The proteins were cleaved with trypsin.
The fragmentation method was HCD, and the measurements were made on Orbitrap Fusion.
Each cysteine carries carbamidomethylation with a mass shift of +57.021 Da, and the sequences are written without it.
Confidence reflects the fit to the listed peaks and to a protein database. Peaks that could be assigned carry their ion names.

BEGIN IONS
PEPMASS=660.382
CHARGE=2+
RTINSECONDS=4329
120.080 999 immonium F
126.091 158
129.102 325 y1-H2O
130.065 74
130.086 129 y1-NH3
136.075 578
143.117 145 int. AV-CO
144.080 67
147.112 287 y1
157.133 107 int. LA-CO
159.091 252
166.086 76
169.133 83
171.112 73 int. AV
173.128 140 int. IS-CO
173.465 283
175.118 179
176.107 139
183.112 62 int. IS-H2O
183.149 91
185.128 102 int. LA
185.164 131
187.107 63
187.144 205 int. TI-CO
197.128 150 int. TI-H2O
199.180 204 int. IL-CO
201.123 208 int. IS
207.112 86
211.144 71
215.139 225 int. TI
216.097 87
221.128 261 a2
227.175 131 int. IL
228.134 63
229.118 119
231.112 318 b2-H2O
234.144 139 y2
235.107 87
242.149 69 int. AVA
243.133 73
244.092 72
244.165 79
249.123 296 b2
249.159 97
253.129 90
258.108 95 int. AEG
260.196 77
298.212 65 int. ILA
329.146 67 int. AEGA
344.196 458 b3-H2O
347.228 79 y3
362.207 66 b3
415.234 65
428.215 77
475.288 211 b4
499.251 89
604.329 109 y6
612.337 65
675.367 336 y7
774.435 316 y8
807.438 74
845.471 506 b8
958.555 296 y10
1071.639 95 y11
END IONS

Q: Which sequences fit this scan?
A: FTILAVAEGAISK (85%); or FTIIAVAEGAISK (10%)

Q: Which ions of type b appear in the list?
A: b2, b3, b4 and b8.